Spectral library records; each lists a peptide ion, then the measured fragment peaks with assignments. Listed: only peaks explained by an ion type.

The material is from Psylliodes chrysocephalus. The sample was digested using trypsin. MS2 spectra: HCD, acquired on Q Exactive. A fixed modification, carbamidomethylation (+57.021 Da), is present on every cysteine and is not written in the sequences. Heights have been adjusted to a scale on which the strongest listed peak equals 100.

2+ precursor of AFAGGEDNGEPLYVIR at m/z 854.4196
-----
120.081:18 [Imm-F]
136.076:3 [Imm-Y]
158.091:2 [y1-17]
175.119:28 [y1]
186.087:4 [internal AGG]
187.071:5 [internal GE]
191.118:33 [a2]
219.113:41 [b2]
244.092:5 [internal GGE]
276.134:3 [internal FAG]
288.203:18 [y2]
290.149:9 [b3]
301.112:2 [internal NGE]
302.098:3 [internal GED]
315.130:6 [internal AGGE]
319.175:2 [a4]
333.153:2 [internal FAGG]
341.107:3 [internal EDN-18]
347.170:4 [b4]
359.118:5 [internal EDN]
376.198:3 [a5]
387.271:24 [y3]
404.194:2 [b5]
416.140:2 [internal GEDN]
473.274:1 [internal PLYV]
505.241:3 [a6]
515.223:2 [b6-18]
533.230:3 [b6]
550.334:14 [y4]
648.259:3 [b7]
663.421:3 [y5]
700.844:1 [y13-18^2+]
701.340:2 [y13-17^2+]
736.860:2 [y14-17^2+]
743.445:1 [y6-17]
760.471:100 [y6]
802.305:2 [b9-17]
845.415:2 [precursor-18^2+]
889.512:9 [y7]
930.363:2 [b10-18]
931.344:3 [b10-17]
946.536:31 [y8]
1043.554:3 [y9-17]
1060.579:21 [y9]
1158.570:3 [y10-17]
1175.604:28 [y10]
1286.634:2 [y11-18]
1304.651:8 [y11]
1361.671:14 [y12]
1418.690:24 [y13]
1472.705:1 [y14-17]
1489.728:13 [y14]
-----
Probability: 0.99

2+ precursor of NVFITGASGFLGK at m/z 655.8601
-----
120.081:39 [Imm-F]
129.102:9 [y1-18]
130.087:2 [y1-17]
143.118:2 [internal LG-28]
147.113:5 [y1]
171.113:1 [internal LG]
186.124:100 [a2]
187.143:1 [internal IT-28]
197.128:3 [internal IT-18]
204.135:8 [y2]
214.119:60 [b2]
215.139:4 [internal IT]
219.148:3 [internal VF-28]
230.112:3 [internal TGA]
233.165:19 [internal FI-28]
247.143:3 [internal VF]
261.159:8 [internal FI]
292.129:3 [internal SGF]
317.219:9 [y3]
333.191:3 [a3]
343.174:1 [b3-18]
344.159:3 [b3-17]
361.187:47 [b3]
464.284:3 [y4]
474.274:4 [b4]
521.308:6 [y5]
608.342:10 [y6]
679.380:5 [y7]
736.400:22 [y8]
819.434:1 [y9-18]
837.446:51 [y9]
950.532:23 [y10]
1079.587:2 [y11-18]
1097.599:35 [y11]
-----
Probability: 0.99

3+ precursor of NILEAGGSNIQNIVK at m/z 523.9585
-----
129.102:20 [y1-18]
130.087:18 [y1-17]
147.113:38 [y1]
184.073:2 [internal SN-18]
185.165:44 [internal IV-28]
199.181:3 [internal IL-28]
200.139:100 [a2]
202.082:7 [internal SN]
213.160:10 [internal IV]
215.139:22 [internal LE-28]
227.176:2 [internal IL]
228.134:37 [b2]
228.171:2 [y2-18]
241.094:2 [internal GSN-18]
242.148:2 [internal IQ]
243.108:5 [internal QN]
243.134:19 [internal LE]
246.182:19 [y2]
259.102:2 [internal GSN]
314.171:5 [internal LEA]
327.202:2 [internal NIV]
341.218:11 [b3]
356.192:9 [internal NIQ]
357.729:2 [y6^2+]
359.266:5 [y3]
470.256:7 [b4]
473.309:19 [y4]
541.300:3 [b5]
584.344:12 [y5-17]
601.368:34 [y5]
638.309:2 [b7-17]
655.334:2 [b7]
714.452:15 [y6]
742.366:3 [b8]
828.491:7 [y7]
838.405:2 [b9-18]
915.513:3 [y8]
1029.563:5 [y10]
1083.582:3 [y11-17]
1100.607:6 [y11]
-----
Probability: 0.99

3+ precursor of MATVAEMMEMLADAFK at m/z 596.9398
-----
129.103:18 [y1-18]
147.113:42 [y1]
175.090:16 [a2]
233.095:14 [internal EM-28]
245.131:13 [internal ML]
261.090:22 [internal EM]
286.125:14 [b3-18]
294.180:40 [y2]
300.153:15 [internal VAE]
332.126:16 [internal AEM]
365.220:24 [y3]
385.190:11 [b4-18]
480.245:22 [y4]
551.281:100 [y5]
585.267:21 [b6-18]
603.277:15 [b6]
664.369:78 [y6]
716.311:48 [b7-18]
734.319:11 [b7]
795.408:68 [y7]
924.449:48 [y8]
-----
Probability: 0.99